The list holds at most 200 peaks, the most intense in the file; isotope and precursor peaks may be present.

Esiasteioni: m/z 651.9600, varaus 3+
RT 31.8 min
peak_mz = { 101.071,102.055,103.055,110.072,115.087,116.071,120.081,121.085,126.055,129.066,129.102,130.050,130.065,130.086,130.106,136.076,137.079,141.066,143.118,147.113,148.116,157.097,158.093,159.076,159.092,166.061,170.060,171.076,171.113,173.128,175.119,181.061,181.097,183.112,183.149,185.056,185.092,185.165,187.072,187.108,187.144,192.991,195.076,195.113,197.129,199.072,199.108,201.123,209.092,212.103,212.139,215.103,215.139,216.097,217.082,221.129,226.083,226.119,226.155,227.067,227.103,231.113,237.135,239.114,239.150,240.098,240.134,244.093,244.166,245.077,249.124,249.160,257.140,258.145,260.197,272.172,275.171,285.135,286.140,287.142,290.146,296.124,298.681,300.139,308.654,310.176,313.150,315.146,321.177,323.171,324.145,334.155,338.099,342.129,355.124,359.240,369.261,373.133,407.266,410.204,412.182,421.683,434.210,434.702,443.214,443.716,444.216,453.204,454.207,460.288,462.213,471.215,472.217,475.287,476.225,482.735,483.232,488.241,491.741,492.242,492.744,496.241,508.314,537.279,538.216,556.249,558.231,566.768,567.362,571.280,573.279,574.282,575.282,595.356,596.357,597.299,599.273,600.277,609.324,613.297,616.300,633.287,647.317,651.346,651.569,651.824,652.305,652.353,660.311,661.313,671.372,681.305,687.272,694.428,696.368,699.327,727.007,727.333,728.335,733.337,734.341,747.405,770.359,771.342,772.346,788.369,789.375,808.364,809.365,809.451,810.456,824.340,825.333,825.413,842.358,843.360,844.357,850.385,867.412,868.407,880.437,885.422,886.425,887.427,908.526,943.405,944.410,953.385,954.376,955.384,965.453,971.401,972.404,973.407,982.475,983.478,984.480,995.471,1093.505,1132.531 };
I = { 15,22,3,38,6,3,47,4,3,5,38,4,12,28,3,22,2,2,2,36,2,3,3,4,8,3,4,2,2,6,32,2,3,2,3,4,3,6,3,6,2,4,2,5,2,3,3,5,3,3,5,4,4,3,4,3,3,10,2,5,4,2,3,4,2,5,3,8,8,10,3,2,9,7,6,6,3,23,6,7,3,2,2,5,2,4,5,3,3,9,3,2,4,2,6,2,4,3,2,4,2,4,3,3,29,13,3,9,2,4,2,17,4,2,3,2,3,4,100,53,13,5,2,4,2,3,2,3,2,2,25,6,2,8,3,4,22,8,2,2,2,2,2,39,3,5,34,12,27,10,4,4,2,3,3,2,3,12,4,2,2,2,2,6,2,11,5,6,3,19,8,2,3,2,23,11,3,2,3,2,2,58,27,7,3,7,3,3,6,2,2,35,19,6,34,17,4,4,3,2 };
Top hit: HFWQQDEPPQSPWDR via the M+1 peak - 0.90
Mods: none
Molecular formula: C89H117N25O26
Share of listed intensity explained: 63%
Backbone bonds with an ion: 13 of 14
From protein: Apolipoprotein A-I (APOA1, P02647)
Protein positions: 20-34
Protein's organism: Homo sapiens
Precursor neutral mass: 1952.858 Da (M+1 peak)
Labelled peaks: 101.07 -> Q immonium | 102.06 -> E immonium | 110.07 -> H immonium | 120.08 -> F immonium | 121.09 -> F immonium isotope | 157.10 -> int. SP-CO | 158.09 -> y1-NH3 | 159.09 -> W immonium | 175.12 -> y1 | 185.09 -> int. SP | 195.11 -> int. PP | 216.10 -> int. QS | 217.08 -> int. DE-CO | 226.12 -> int. PQ | 227.07 -> int. DE-H2O | 227.10 -> b3-H2O++ | 244.09 -> int. QD | 245.08 -> int. DE | 257.14 -> a2 | 285.14 -> b2 | 286.14 -> b2 isotope | 287.14 -> y4++ | 290.15 -> y2 | 300.14 -> b4++ | 313.15 -> int. PQS | 315.15 -> int. WQ | 323.17 -> int. PPQ | 334.16 -> int. FW | 342.13 -> int. DEP | 355.12 -> int. QDE-H2O | 373.13 -> int. QDE | 410.20 -> int. PPQS | 421.68 -> b6++ | 434.21 -> y7-H2O++ | 434.70 -> y7-NH3++ | 443.21 -> y7++ | 443.72 -> y7++ isotope | 444.22 -> y7++ 2nd isotope | 453.20 -> b3-H2O | 454.21 -> b3-H2O isotope | 462.21 -> int. FWQ | 471.22 -> b3 | 472.22 -> b3 isotope | 476.23 -> y3 | 482.74 -> y8-H2O++ | 483.23 -> y8-NH3++ | 491.74 -> y8++ | 492.24 -> y8++ isotope | 492.74 -> y8++ 2nd isotope | 556.25 -> y4-NH3 | 558.23 -> int. WQQD | 571.28 -> a4 | 573.28 -> y4 | 574.28 -> y4 isotope | 575.28 -> y4 2nd isotope | 599.27 -> b4 | 600.28 -> b4 isotope | 660.31 -> y5 | 661.31 -> y5 isotope | 727.33 -> b5 | 728.34 -> b5 isotope | 770.36 -> y6-H2O | 771.34 -> y6-NH3 | 772.35 -> y6-NH3 isotope | 788.37 -> y6 | 789.38 -> y6 isotope | 824.34 -> b6-H2O | 825.33 -> b6-NH3 | 842.36 -> b6 | 843.36 -> b6 isotope | 844.36 -> b6 2nd isotope | 867.41 -> y7-H2O | 868.41 -> y7-H2O isotope | 885.42 -> y7 | 886.43 -> y7 isotope | 887.43 -> y7 2nd isotope | 943.41 -> a7 | 944.41 -> a7 isotope | 953.39 -> b7-H2O | 954.38 -> b7-NH3 | 955.38 -> b7-NH3 isotope | 965.45 -> y8-NH3 | 971.40 -> b7 | 972.40 -> b7 isotope | 973.41 -> b7 2nd isotope | 982.48 -> y8 | 983.48 -> y8 isotope | 984.48 -> y8 2nd isotope | 1093.51 -> y9-H2O

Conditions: This sample is of Homo sapiens origin. Enzyme used for proteolysis: trypsin. How were the ions fragmented? By HCD.